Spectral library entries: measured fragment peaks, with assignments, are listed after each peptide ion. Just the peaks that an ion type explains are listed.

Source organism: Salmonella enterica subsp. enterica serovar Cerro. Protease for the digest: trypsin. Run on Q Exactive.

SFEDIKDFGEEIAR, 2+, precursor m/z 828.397
120.081 -> 20 "immonium F"
175.119 -> 28 "y1"
207.113 -> 88 "a2"
235.107 -> 63 "b2"
245.076 -> 11 "internal ED"
359.239 -> 11 "y3"
364.152 -> 17 "b3"
392.144 -> 13 "internal FED"
479.177 -> 65 "b4"
488.283 -> 12 "y4"
532.771 -> 22 "y9++"
589.314 -> 17 "y10++"
646.822 -> 9 "y11++"
674.346 -> 34 "y6"
711.349 -> 10 "y12++"
819.390 -> 10 "parent-H2O++"
821.413 -> 65 "y7"
835.377 -> 13 "b7"
936.441 -> 100 "y8"
1064.536 -> 87 "y9"
1177.624 -> 26 "y10"
1421.693 -> 15 "y12"
Confidence in the match: high, 99%

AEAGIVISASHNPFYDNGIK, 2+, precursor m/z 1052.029
201.087 -> 39 "b2"
242.150 -> 28 "internal AGI"
329.145 -> 72 "b4"
341.218 -> 20 "internal AGIV"
371.190 -> 19 "internal EAGI"
414.234 -> 84 "y4-NH3"
431.261 -> 42 "y4"
442.227 -> 68 "b5"
513.305 -> 32 "a6"
541.299 -> 47 "b6"
546.288 -> 24 "y5"
709.356 -> 43 "y6"
831.411 -> 21 "y15++"
936.453 -> 18 "y8-NH3"
953.473 -> 100 "y8"
1067.509 -> 42 "y9"
1150.588 -> 37 "b12"
1204.581 -> 26 "y10"
1205.580 -> 26 "y10 13C"
1291.608 -> 44 "y11"
1362.649 -> 30 "y12"
1432.667 -> 25 "y13-NH3"
1449.676 -> 70 "y13"
1562.755 -> 53 "y14"
1563.747 -> 61 "y14 13C"
1661.844 -> 41 "y15"
Confidence in the match: high, 99%

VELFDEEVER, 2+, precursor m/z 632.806
102.055 -> 14 "immonium E"
120.081 -> 31 "immonium F"
175.119 -> 28 "y1"
201.123 -> 73 "a2"
215.139 -> 14 "internal EL-CO"
229.118 -> 100 "b2"
233.164 -> 15 "internal LF-CO"
243.134 -> 5 "internal EL"
261.159 -> 5 "internal LF"
304.161 -> 6 "y2"
342.203 -> 12 "b3"
403.230 -> 10 "y3"
532.273 -> 11 "y4"
661.314 -> 25 "y5"
776.341 -> 44 "y6"
923.408 -> 51 "y7"
1036.493 -> 41 "y8"
1165.529 -> 5 "y9"
1166.537 -> 5 "y9 13C"
Confidence in the match: high, 99%

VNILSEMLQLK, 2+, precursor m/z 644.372
102.055 -> 5 "immonium E"
129.102 -> 14 "y1-H2O"
147.113 -> 14 "y1"
183.113 -> 5 "internal LS-H2O"
186.123 -> 5 "a2"
197.092 -> 11 "b2-NH3"
199.180 -> 12 "internal IL-CO"
201.123 -> 30 "internal LS"
214.118 -> 100 "b2"
227.176 -> 4 "internal IL"
242.150 -> 4 "internal LQ"
327.203 -> 19 "b3"
348.121 -> 11 "internal SEM"
371.230 -> 8 "y3-NH3"
461.207 -> 8 "internal LSEM"
632.379 -> 7 "y5"
848.453 -> 31 "y7"
961.536 -> 22 "y8"
Confidence in the match: high, 99%

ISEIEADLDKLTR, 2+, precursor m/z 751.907
173.128 -> 24 "a2"
175.119 -> 22 "y1"
183.113 -> 39 "b2-H2O"
189.087 -> 9 "internal SE-CO"
197.128 -> 12 "internal LT-H2O"
199.072 -> 15 "internal SE-H2O"
201.123 -> 31 "b2"
215.139 -> 34 "internal LT"
217.082 -> 35 "internal SE"
243.134 -> 20 "internal EI"
276.166 -> 13 "y2"
312.155 -> 82 "b3-H2O"
330.165 -> 71 "b3"
459.207 -> 17 "internal SEIE"
466.260 -> 10 "y8++"
517.345 -> 54 "y4"
521.776 -> 9 "y9-H2O++"
522.279 -> 10 "y9-H2O++ 13C"
530.785 -> 15 "y9++"
587.327 -> 22 "y10++"
632.373 -> 21 "y5"
642.837 -> 13 "y11-H2O++"
651.847 -> 13 "y11++"
652.350 -> 16 "y11++ 13C"
695.365 -> 38 "y12++"
745.454 -> 43 "y6"
860.483 -> 45 "y7"
931.520 -> 85 "y8"
1060.562 -> 100 "y9"
1173.647 -> 41 "y10"
1302.687 -> 16 "y11"
Confidence in the match: high, 99%